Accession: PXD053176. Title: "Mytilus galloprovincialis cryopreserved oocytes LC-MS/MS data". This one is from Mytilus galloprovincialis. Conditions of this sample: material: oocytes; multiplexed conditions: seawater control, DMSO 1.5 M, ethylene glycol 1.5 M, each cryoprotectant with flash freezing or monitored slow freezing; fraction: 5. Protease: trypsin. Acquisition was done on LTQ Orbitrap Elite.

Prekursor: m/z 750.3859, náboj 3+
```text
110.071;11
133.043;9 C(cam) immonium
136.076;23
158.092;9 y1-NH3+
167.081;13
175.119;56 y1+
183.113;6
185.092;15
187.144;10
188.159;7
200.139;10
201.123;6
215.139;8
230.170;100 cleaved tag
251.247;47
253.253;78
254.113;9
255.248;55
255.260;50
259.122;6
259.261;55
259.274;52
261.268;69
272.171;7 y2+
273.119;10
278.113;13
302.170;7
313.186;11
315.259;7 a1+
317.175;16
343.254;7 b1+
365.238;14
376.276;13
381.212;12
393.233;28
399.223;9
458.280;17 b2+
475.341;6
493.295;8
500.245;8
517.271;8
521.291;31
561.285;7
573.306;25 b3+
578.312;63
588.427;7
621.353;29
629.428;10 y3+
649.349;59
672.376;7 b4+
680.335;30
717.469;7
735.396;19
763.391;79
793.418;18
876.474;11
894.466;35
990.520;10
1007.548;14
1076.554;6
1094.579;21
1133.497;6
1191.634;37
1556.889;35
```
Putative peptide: [+229.1629]-LN[+0.9840]DVC[+57.0215]WDLC[+57.0215]VDK[+229.1629]PR
Match confidence: fairly confident, 85%
Mods: a TMT 6/10/11-plex tag on the N-terminus, deamidation on N2, carbamidomethylation on C5, carbamidomethylation on C9 and a TMT 6/10/11-plex tag on K12
Elemental formula: C92[13C]8H159N23[15N]2O29S2
Theoretical neutral mass: 2248.1386 Da
Intensity explained: 17%
Bonds covered: 7 of 13
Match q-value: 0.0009